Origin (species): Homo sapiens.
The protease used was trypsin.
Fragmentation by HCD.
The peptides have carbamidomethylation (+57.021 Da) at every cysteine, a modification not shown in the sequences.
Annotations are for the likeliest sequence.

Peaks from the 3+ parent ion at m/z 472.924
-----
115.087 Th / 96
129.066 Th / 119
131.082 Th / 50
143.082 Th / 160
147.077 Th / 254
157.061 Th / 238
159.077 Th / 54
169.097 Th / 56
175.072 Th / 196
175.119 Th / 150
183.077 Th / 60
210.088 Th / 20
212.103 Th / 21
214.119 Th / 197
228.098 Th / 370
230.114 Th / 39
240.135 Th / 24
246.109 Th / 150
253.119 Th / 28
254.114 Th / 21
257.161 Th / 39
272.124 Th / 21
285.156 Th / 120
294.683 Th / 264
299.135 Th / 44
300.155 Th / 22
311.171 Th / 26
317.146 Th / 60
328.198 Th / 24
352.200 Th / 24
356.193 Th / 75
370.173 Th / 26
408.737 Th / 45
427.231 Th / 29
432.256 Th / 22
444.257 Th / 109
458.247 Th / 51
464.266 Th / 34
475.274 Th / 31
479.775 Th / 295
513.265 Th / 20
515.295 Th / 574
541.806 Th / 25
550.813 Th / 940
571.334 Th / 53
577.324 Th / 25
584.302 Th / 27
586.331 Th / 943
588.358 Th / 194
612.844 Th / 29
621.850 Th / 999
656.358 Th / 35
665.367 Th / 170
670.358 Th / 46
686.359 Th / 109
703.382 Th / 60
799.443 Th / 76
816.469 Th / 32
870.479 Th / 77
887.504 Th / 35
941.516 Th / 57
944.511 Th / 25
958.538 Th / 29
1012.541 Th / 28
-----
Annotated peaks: 175.119: y1+ +R | 475.274: y4+ +SGR | 588.358: y5+ +L | 294.683: y5++ | 703.382: y6+ +D | 352.200: y6++ | 816.469: y7+ +L | 408.737: y7++ | 887.504: y8+ +A | 444.257: y8++ | 958.538: y9+ +A | 479.775: y9++ | 515.295: y10++ +A | 550.813: y11++ +A | 586.331: y12++ +A | 621.850: y13++ +A | 665.367: y14++ +S | 175.072: b2+ +SS | 246.109: b3+ +A | 317.146: b4+ +A | 458.247: y4-NH3+ | 571.334: y5-NH3+ | 686.359: y6-NH3+ | 799.443: y7-NH3+ | 870.479: y8-NH3+ | 941.516: y9-NH3+ | 541.806: y11-H2O++ | 577.324: y12-H2O++ | 612.844: y13-H2O++ | 656.358: y14-H2O++ | 157.061: b2-H2O+ | 228.098: b3-H2O+ | 299.135: b4-H2O+ | 370.173: b5-H2O+ | 147.077: a2+ | 115.087: AA-CO internal | 131.082: SA-CO internal | 143.082: AA internal | 159.077: SA internal | 212.103: SAA-H2O internal | 214.119: AAA internal | 230.114: SAA internal | 285.156: AAAA internal | 300.155: ALD internal
Candidate sequences:
* SSAAAAAALDLSGRR: 99%
Modified residues: none | Calculated mass: 1415.7481 Da | Protein's organism: Homo sapiens | Observed mass: 1415.750 Da | Order not fixed by the main ion series: S12-R14